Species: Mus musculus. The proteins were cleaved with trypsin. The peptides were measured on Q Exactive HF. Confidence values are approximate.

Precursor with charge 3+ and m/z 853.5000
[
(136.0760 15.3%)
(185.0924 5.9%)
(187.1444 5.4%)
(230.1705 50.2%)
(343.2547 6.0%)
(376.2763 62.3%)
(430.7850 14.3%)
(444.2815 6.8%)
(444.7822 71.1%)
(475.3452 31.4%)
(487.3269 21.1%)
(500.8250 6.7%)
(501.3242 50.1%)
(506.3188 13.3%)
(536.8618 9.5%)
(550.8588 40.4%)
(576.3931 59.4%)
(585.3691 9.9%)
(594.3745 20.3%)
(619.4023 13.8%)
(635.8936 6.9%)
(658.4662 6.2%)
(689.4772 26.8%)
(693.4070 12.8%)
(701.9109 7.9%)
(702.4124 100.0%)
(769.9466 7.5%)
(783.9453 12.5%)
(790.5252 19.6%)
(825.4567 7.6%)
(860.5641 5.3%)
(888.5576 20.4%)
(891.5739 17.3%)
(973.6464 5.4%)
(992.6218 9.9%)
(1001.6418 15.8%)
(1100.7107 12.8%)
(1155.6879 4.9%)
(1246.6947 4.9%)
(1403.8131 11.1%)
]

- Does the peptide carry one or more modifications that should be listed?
  Yes. The peptide carries the following: a TMT 6/10/11-plex tag on the N-terminus, a TMT 6/10/11-plex tag on K2 and a TMT 6/10/11-plex tag on K17.

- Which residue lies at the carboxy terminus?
  K, lysine.

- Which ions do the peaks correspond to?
  136.0760 = immonium Y, 230.1705 = tag ion, 376.2763 = y1, 444.7822 = b4^2, 475.3452 = y2, 501.3242 = b5^2, 550.8588 = b6^2, 576.3931 = y3, 585.3691 = b7-H2O^2, 594.3745 = b7^2, 635.8936 = b8-H2O^2, 658.4662 = b2, 689.4772 = y4, 693.4070 = b9-H2O^2, 702.4124 = b9^2, 783.9453 = b10^2, 790.5252 = y5, 825.4567 = b11-H2O^2, 860.5641 = a4, 888.5576 = b4, 891.5739 = y6, 973.6464 = a5, 992.6218 = y7, 1001.6418 = b5, 1100.7107 = b6, 1155.6879 = y8, 1403.8131 = b9

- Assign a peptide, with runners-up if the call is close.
  [TMT6plex]-AK[TMT6plex]TEIVSTDYTTTLTVK[TMT6plex]
Posterior probability: 90%
Close rivals: n/a

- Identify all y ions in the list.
  y1, y2, y3, y4, y5, y6, y7 and y8.

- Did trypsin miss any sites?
  The number of missed sites is 1: after K2.

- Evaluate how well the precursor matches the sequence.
  We calculate m/z 853.5014, so the error is -1.6 ppm.